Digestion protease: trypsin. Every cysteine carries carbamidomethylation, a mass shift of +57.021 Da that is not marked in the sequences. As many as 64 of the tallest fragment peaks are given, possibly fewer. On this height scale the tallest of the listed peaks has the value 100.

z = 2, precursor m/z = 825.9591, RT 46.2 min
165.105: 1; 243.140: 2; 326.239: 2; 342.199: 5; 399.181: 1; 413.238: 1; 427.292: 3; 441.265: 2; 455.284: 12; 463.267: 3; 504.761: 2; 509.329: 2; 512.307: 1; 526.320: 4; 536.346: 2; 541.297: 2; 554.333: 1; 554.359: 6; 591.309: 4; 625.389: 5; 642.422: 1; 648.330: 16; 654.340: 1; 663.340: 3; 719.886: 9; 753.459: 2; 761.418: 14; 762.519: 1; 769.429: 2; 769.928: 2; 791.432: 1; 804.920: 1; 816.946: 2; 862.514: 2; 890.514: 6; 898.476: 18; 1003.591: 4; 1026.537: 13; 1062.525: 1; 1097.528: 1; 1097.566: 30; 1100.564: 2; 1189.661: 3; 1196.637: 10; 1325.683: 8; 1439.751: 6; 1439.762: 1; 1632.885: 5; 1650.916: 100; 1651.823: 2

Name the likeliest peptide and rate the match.
LVLEVAQHLGESTVR
Est. probability: 99%

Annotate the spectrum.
{"326.239": "b3", "413.238": "LEVA internal", "427.292": "a4", "455.284": "b4", "504.761": "y9-H2O²⁺", "536.346": "b5-H2O", "554.359": "b5", "591.309": "y5", "625.389": "b6", "648.330": "y6", "654.340": "y12-H2O²⁺", "663.340": "y12²⁺", "719.886": "y13²⁺", "753.459": "b7", "761.418": "y7", "769.429": "y14²⁺", "769.928": "y14²⁺ isotope", "816.946": "prec-H2O²⁺", "862.514": "a8", "890.514": "b8", "898.476": "y8", "1003.591": "b9", "1026.537": "y9", "1097.566": "y10", "1189.661": "b11", "1196.637": "y11", "1325.683": "y12", "1650.916": "prec"}

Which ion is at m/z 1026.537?
What appears at m/z 1026.537 is y9, namely the last 9 residues (QHLGESTVR), charge 1+.